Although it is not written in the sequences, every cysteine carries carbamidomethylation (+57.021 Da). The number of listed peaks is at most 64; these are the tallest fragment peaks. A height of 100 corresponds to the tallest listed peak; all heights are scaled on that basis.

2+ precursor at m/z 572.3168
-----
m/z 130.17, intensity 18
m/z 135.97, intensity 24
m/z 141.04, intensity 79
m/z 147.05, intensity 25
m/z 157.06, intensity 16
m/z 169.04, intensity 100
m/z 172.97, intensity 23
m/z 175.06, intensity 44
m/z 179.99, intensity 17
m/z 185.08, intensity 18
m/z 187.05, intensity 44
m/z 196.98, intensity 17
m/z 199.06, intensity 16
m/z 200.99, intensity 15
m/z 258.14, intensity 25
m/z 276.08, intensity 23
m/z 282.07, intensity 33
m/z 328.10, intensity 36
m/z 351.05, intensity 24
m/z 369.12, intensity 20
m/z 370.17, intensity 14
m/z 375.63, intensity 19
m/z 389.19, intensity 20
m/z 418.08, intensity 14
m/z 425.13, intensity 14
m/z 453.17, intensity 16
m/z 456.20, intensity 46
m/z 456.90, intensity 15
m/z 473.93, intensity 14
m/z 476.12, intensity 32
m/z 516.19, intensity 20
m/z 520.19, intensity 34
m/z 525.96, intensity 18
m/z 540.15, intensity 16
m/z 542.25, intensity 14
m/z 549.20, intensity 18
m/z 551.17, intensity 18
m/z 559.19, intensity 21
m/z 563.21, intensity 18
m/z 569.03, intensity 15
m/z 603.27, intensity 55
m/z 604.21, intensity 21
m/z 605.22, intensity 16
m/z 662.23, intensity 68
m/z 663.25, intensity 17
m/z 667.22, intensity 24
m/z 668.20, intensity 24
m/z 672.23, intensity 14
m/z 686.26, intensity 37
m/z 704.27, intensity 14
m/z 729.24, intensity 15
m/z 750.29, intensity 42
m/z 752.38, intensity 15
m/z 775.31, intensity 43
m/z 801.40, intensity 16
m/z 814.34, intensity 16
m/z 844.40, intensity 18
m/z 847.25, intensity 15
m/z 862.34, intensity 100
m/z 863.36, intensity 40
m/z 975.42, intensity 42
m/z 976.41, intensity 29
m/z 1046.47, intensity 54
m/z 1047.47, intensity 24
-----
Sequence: PALSLGESLEK (prob. 0.99)
Mods: none; Monoisotopic mass: 1142.6183 Da; Matched intensity: 46%; Backbone bonds with an ion: 10 of 10; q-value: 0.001; Measured neutral mass: 1142.619 Da
Marked peaks:
147.05: y(1)
276.08: y(2)
389.19: y(3)
476.12: y(4)
605.22: y(5)
662.23: y(6)
775.31: y(7)
862.34: y(8)
975.42: y(9)
1046.47: y(10)
169.04: b(2)
282.07: b(3)
369.12: b(4)
351.05: b(4)-H2O
141.04: a(2)
563.21: precursor-H2O 2+
663.25: y(6) isotope
863.36: y(8) isotope
976.41: y(9) isotope
1047.47: y(10) isotope

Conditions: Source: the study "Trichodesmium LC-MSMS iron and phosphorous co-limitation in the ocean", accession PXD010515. Species of origin: Trichodesmium erythraeum IMS101. Digestion protease: trypsin. The peptides were measured on Orbitrap Fusion. Expect fragment mass errors of up to 0.5 m/z.